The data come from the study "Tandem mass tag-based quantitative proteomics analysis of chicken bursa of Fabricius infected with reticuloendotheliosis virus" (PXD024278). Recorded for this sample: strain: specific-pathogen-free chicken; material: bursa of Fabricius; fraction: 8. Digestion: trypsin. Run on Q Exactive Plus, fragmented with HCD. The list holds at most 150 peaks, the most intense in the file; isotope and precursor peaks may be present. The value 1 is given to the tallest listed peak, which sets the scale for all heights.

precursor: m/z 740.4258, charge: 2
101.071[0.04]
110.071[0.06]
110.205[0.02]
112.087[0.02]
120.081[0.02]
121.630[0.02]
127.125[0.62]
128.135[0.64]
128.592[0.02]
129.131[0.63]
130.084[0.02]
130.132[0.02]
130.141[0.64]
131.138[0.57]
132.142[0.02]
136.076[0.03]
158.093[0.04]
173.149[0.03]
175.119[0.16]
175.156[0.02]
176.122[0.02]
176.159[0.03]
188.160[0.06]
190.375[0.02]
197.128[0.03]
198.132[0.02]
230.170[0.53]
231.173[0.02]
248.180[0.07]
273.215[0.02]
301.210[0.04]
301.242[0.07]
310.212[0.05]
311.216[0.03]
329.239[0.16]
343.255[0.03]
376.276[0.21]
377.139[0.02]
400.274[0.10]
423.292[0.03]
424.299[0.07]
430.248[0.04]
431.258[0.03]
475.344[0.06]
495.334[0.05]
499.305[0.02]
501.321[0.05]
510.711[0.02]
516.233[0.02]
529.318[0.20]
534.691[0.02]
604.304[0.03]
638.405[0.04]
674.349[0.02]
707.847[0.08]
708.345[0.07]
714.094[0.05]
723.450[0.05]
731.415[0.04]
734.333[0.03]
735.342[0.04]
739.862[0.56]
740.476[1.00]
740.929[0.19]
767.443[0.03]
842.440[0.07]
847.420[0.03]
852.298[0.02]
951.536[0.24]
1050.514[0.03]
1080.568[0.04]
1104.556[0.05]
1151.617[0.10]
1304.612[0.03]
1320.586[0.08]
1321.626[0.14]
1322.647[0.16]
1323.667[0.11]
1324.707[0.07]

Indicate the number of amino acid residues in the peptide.
Peptide length = 9 residues.

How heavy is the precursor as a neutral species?
Mass (neutral) 1478.837 Da, computed as (m/z − 1.00728) × 2.

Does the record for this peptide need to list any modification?
Yes, the peptide bears a TMT 6/10/11-plex tag on the N-terminus and a TMT 6/10/11-plex tag on K9.

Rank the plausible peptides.
[TMT6plex]-VAEPSEYVK[TMT6plex]
Match probability: 99%

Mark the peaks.
130.141 is reporter ion, 128.135 is reporter ion, 129.131 is reporter ion, 127.125 is reporter ion, 131.138 is reporter ion, 230.170 is cleaved tag, 951.536 is y6, 376.276 is y1, 529.318 is b3, 329.239 is b1, 400.274 is b2, 1151.617 is y8, 301.242 is a1, 842.440 is b6, 475.344 is y2, 1104.556 is b8, 501.321 is a3, 638.405 is y3, 1080.568 is y7, 731.415 is precursor-18^2, 136.076 is immonium Y, 767.443 is y4, 132.142 is reporter ion M+1, 231.173 is cleaved tag M+1, 130.132 is reporter ion

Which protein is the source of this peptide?
Zinc finger protein 516 (ZNF516, A0A8V0XYX3), residues 446 to 454.

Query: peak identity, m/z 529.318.
m/z 529.318 represents b3, namely the first 3 residues (VAE), charge 1+.

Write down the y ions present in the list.
y1, y2, y3, y4, y6, y7 and y8.